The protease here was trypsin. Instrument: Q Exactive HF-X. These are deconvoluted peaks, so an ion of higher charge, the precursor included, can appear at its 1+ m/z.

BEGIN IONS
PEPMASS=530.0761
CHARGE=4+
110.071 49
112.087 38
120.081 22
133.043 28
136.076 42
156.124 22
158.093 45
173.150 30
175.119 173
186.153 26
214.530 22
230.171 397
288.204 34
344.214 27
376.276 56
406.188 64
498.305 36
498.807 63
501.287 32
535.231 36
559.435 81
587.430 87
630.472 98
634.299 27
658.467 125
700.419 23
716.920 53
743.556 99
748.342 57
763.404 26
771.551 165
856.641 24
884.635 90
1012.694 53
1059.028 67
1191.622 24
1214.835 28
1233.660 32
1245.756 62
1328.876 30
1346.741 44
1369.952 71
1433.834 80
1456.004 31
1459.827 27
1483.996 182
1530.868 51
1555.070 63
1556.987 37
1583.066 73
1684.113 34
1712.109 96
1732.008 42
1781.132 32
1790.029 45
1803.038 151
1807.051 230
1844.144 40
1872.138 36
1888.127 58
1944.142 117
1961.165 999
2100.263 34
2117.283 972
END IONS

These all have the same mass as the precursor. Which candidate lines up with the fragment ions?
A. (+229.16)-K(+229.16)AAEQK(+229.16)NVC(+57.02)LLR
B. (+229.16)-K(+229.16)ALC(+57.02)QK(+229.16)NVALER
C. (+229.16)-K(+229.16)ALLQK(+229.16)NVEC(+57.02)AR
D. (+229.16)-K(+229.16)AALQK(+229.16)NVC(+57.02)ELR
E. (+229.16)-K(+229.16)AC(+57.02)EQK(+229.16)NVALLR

Candidate C.

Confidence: confident
Explained peaks: 112.087 [immonium R-NH3]; 133.043 [immonium C(cam)]; 158.093 [y1-NH3]; 175.119 [y1]; 230.171 [intact tag]; 406.188 [y3]; 535.231 [y4]; 559.435 [a1]; 587.430 [b1]; 630.472 [a2]; 634.299 [y5]; 658.467 [b2]; 700.419 [internal K(+229.16)NVE]; 743.556 [a3]; 748.342 [y6]; 771.551 [b3]; 856.641 [a4]; 884.635 [b4]; 1012.694 [b5]; 1233.660 [y8]; 1346.741 [y9]; 1369.952 [b6]; 1456.004 [a7]; 1459.827 [y10]; 1483.996 [b7]; 1530.868 [y11]; 1555.070 [a8]; 1583.066 [b8]; 1684.113 [a9]; 1712.109 [b9]; 1844.144 [a10]; 1872.138 [b10]; 2117.283 [p]